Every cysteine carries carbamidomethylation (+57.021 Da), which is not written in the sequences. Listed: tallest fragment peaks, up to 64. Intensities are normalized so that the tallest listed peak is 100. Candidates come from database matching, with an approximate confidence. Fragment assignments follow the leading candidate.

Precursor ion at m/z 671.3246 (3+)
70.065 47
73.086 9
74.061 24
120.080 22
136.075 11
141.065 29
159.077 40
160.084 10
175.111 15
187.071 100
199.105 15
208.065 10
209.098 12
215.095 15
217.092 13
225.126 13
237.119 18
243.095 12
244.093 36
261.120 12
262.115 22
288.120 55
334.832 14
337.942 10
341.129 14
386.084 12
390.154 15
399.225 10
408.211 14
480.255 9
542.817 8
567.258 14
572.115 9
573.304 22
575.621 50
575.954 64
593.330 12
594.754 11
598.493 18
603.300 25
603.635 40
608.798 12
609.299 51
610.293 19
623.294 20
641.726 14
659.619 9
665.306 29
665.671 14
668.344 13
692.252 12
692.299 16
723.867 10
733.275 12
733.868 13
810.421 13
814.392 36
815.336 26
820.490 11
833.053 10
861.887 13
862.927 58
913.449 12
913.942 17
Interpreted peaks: y4 at 480.26, y5 at 593.33, y7 at 820.49, y12²⁺ at 668.34, y14²⁺ at 814.39, y15²⁺ at 862.93, y15³⁺ at 575.62, y16²⁺ at 913.45, y16³⁺ at 609.30, b2 at 187.07, b3 at 288.12, y11-NH3²⁺ at 603.30, y13-H2O²⁺ at 723.87, a2 at 159.08, immonium P at 70.07, immonium T at 74.06, immonium F at 120.08, immonium Y at 136.08, y15³⁺ M+1 at 575.95
Possible identities: {"GETPYELDDGDKVIFSAR": "90%"}
Calculated monoisotopic mass: 2010.9535 Da; Mass error: -0.7 ppm; Backbone bonds with an ion: 7 of 17; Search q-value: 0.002; Measured neutral mass: 2010.952 Da; Order not shown by the fragments: G1-E2, Y5-E6, L7-D11, K12-V13, F15-R18

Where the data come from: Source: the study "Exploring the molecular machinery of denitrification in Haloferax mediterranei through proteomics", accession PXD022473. The biological source of the sample is Haloferax mediterranei ATCC 33500. Proteolytic enzyme: trypsin. Fragment ions were generated by CID.